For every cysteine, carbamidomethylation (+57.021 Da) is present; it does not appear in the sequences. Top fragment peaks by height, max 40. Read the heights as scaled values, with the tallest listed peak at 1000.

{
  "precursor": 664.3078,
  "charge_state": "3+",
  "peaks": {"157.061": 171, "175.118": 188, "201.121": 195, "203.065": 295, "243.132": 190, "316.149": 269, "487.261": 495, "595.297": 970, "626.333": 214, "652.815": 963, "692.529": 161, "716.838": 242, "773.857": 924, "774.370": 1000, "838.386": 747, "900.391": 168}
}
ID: SDLENQDSEGATTPGGTRR (0.90)
Modified residues: none
Molecular formula: C77H127N27O35
Precursor error: +1.4 ppm
Bond coverage: 8 of 18
Protein's organism: Aedes aegypti
Precursor neutral mass: 1989.902 Da
Order not fixed by the main ion series: S1-D2, S8-E9, G10-R18
Fragment annotation: 175.118 = y1 | 487.261 = y10++ | 595.297 = y12++ | 652.815 = y13++ | 716.838 = y14++ | 773.857 = y15++ | 838.386 = y16++ | 203.065 = b2 | 316.149 = b3 | 626.333 = y6-NH3 | 900.391 = b18-NH3++ | 243.132 = int. LE

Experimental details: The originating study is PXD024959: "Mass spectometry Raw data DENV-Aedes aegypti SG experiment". The study's record names Aedes aegypti and Dengue virus. Digestion was done with trypsin.